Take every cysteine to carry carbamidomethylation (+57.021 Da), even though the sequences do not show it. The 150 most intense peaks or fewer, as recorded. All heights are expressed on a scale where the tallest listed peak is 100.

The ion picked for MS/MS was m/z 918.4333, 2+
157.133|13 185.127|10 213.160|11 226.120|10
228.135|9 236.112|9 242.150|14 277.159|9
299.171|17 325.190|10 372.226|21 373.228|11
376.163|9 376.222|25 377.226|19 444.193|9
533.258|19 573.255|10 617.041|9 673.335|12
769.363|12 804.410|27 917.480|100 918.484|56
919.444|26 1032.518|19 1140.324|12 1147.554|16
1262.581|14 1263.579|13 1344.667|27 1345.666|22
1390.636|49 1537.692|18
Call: ALNFGADDLDGTIQEEK, 99%
PTMs: none
Elemental formula: C78H122N20O31
Error: -3.5 ppm
Cleavages seen: 8 of 16
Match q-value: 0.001
Source protein: Aminodeoxyfutalosine synthase (mqnE, O66888)
Residues: 312-328
Protein's organism: Aquifex aeolicus
Measured neutral mass: 1834.852 Da
Residues the ladder does not order: A1-L2, G5-A6, L9-D10, G11-I13, Q14-K17
Peak assignments: 157.133 -> a2, 185.127 -> b2, 228.135 -> internal-LN, 242.150 -> internal-IQ, 299.171 -> b3, 533.258 -> y4, 769.363 -> y14 2+, 804.410 -> y7, 1032.518 -> y9, 1147.554 -> y10, 1262.581 -> y11, 1263.579 -> y11 M+1, 1390.636 -> y13, 1537.692 -> y14

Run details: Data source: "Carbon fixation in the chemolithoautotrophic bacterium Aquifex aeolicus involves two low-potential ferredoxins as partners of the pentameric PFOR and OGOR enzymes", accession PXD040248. The sample originates from Aquifex aeolicus. Sample conditions: strain: VF5; material: cells; medium: SME mineral medium with thiosulfate under H2/CO2; time: late exponential phase; extract: total protein extract (5% SDS), S-Trap digestion. Protein cleavage by trypsin. The instrument was Q Exactive, and the fragmentation method was HCD.